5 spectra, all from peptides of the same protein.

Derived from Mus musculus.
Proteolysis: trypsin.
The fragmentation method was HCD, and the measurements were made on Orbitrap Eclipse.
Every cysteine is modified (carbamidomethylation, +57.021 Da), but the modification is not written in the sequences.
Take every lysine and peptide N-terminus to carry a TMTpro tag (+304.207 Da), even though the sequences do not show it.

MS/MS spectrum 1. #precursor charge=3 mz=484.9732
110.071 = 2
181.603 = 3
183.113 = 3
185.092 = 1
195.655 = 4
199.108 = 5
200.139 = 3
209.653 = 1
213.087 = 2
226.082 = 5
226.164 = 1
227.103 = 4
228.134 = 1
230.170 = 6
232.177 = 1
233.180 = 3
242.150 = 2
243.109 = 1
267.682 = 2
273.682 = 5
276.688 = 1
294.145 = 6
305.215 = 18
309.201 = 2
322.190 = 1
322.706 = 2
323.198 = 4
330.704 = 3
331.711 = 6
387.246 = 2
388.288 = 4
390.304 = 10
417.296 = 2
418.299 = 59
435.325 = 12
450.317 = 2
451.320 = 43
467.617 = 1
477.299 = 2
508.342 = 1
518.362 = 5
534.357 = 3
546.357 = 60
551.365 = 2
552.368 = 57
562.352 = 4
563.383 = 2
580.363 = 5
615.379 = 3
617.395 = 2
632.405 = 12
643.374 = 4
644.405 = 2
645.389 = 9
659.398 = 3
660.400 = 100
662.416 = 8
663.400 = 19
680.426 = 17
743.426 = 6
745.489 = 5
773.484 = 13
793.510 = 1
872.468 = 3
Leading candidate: LQNLQTK
Estimated confidence: secure, 99%
Alternatives: none
Ion assignments:
- 660.400: b3
- 546.357: b2
- 418.299: b1
- 552.368: y2
- 451.320: y1
- 663.400: y3-NH3
- 305.215: tag ion
- 680.426: y3
- 773.484: b4
- 632.405: a3
- 390.304: a1
- 662.416: y3-H2O
- 331.711: y3-H2O++
- 745.489: a4
- 518.362: a2
- 643.374: b3-NH3
- 200.139: int. NL-CO
- 534.357: y2-H2O
- 242.150: int. LQ
- 267.682: y2-H2O++
- 243.109: int. QN
- 276.688: y2++
- 793.510: y4
- 228.134: int. NL
- 226.164: y1++

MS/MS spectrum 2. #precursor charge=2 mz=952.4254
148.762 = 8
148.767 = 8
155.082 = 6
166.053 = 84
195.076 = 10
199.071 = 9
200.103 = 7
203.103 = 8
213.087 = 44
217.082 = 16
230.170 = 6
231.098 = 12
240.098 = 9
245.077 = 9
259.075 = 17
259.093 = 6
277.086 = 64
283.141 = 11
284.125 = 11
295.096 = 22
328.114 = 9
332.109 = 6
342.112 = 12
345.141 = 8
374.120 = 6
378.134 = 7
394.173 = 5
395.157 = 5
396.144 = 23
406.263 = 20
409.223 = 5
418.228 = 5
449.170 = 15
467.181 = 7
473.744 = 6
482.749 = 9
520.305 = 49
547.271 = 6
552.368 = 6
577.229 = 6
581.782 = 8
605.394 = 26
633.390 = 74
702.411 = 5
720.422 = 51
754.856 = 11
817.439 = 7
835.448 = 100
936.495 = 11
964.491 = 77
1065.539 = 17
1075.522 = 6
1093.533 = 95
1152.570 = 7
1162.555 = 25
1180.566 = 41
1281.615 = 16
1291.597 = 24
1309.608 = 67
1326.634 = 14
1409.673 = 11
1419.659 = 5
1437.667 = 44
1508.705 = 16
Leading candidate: TNISDEESEQATEM[+15.9949]
Estimated confidence: secure, 99%
Alternatives: none
Ion assignments:
- 835.448: b5
- 1093.533: b7
- 166.053: y1
- 964.491: b6
- 633.390: b3
- 1309.608: b9
- 277.086: y2-H2O
- 720.422: b4
- 520.305: b2
- 1437.667: b10
- 1180.566: b8
- 605.394: a3
- 1162.555: b8-H2O
- 1291.597: b9-H2O
- 396.144: y3
- 295.096: y2
- 406.263: b1
- 1065.539: a7
- 1281.615: a9
- 1508.705: b11
- 217.082: int. ES
- 449.170: y4-H2O
- 231.098: y2-CH4SO
- 936.495: a6
- 1409.673: a10
- 245.077: int. DE
- 199.071: int. ES-H2O
- 345.141: int. SEQ
- 817.439: b5-H2O
- 467.181: y4
- 1152.570: a8
- 200.103: int. QA
- 378.134: y3-H2O
- 1075.522: b7-H2O
- 259.093: int. EE
- 577.229: y5-H2O
- 374.120: int. DEE
- 332.109: int. SDE
- 1419.659: b10-H2O
- 702.411: b4-H2O

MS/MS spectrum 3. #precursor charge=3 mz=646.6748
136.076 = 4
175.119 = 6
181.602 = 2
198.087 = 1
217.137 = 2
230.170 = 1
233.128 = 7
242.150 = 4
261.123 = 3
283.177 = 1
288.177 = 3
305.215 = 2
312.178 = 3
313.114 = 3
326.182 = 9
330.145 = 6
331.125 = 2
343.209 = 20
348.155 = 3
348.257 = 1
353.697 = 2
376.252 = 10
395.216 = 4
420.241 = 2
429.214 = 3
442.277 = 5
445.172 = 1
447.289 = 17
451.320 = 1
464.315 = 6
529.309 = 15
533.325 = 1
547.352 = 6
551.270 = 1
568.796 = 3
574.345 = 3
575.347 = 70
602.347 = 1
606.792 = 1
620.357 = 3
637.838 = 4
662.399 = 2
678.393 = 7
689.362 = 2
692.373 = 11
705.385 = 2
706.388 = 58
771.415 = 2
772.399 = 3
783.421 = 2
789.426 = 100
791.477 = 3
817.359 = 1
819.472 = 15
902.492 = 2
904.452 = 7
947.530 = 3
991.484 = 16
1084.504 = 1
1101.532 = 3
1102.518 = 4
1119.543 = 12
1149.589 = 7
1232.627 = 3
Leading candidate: AAQMLQSDPYSVPAR
Estimated confidence: secure, 99%
Alternatives: none
Ion assignments:
- 789.426: y7
- 575.347: b3
- 706.388: b4
- 343.209: y3
- 447.289: b2
- 991.484: y9
- 819.472: b5
- 529.309: y5
- 1119.543: y10
- 692.373: y6
- 376.252: b1
- 326.182: y3-NH3
- 1149.589: b8
- 678.393: a4
- 904.452: y8
- 233.128: int. PY-CO
- 175.119: y1
- 330.145: int. PYS-H2O
- 547.352: a3
- 442.277: y4
- 395.216: y7++
- 1102.518: y10-NH3
- 136.076: Imm-Y
- 242.150: int. LQ
- 348.155: int. PYS
- 261.123: int. PY
- 947.530: b6
- 313.114: int. QSD-H2O
- 772.399: y7-NH3
- 1232.627: y11
- 1101.532: y10-H2O
- 791.477: a5
- 689.362: b4-NH3
- 771.415: y7-H2O
- 305.215: tag ion
- 331.125: int. QSD
- 348.257: a1
- 551.270: y10-H2O++

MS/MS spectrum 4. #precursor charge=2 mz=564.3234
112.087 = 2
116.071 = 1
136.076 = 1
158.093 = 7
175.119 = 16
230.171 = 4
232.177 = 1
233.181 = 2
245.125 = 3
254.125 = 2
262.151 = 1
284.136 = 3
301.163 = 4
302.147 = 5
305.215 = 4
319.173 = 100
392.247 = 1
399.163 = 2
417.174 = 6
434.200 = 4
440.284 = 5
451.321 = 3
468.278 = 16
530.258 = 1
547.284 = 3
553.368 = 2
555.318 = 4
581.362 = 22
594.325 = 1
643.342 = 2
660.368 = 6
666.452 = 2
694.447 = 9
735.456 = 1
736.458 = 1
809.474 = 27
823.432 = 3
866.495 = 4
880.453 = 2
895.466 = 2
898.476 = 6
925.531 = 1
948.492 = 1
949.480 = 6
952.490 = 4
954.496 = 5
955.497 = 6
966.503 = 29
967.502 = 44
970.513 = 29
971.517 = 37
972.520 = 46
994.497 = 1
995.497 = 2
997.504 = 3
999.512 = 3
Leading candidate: YLIDGSR
Estimated confidence: secure, 99%
Alternatives: none
Ion assignments:
- 319.173: y3
- 809.474: b4
- 581.362: b2
- 175.119: y1
- 468.278: b1
- 694.447: b3
- 158.093: y1-NH3
- 660.368: y6
- 417.174: y4-NH3
- 302.147: y3-NH3
- 440.284: a1
- 301.163: y3-H2O
- 866.495: b5
- 555.318: parent-H2O++
- 434.200: y4
- 305.215: tag ion
- 245.125: y2-NH3
- 547.284: y5
- 553.368: a2
- 112.087: Imm-R-NH3
- 666.452: a3
- 643.342: y6-NH3
- 530.258: y5-NH3
- 262.151: y2
- 136.076: Imm-Y

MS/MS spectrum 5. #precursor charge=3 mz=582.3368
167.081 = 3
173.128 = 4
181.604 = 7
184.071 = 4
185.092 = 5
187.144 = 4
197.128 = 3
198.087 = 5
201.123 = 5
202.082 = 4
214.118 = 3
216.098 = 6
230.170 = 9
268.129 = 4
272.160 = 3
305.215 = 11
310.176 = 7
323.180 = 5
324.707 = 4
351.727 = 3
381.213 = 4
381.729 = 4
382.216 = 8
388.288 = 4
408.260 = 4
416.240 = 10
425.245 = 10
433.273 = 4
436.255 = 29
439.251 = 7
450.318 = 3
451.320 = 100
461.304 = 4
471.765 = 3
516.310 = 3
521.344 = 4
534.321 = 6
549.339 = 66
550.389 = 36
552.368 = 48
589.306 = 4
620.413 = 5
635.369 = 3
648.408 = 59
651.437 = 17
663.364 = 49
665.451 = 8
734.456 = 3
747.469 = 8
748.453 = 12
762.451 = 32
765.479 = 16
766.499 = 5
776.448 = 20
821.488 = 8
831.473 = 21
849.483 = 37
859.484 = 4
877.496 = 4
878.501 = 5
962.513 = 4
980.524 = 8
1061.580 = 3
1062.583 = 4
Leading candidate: MLVNSMNTVK
Estimated confidence: secure, 99%
Alternatives: none
Ion assignments:
- 451.320: y1
- 549.339: b2
- 648.408: b3
- 849.483: b5
- 550.389: y2
- 762.451: b4
- 436.255: b1
- 831.473: b5-H2O
- 651.437: y3
- 765.479: y4
- 748.453: y4-NH3
- 305.215: tag ion
- 747.469: y4-H2O
- 980.524: b6
- 821.488: a5
- 216.098: int. NT
- 620.413: a3
- 201.123: int. TV
- 198.087: int. NT-H2O
- 878.501: y5-H2O
- 521.344: a2
- 184.071: int. NS-H2O
- 202.082: int. NS
- 962.513: b6-H2O
- 173.128: int. TV-CO
- 408.260: a1
- 734.456: a4
- 214.118: int. VN

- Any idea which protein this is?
  Vinculin (Vcl, Q64727).

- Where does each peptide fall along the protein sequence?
  AAQMLQSDPYSVPAR (91-105), YLIDGSR (107-113), MLVNSMNTVK (190-199), LQNLQTK (470-476), TNISDEESEQATEM (1009-1022).

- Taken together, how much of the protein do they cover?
  5% of the protein: 53 of 1066 residues.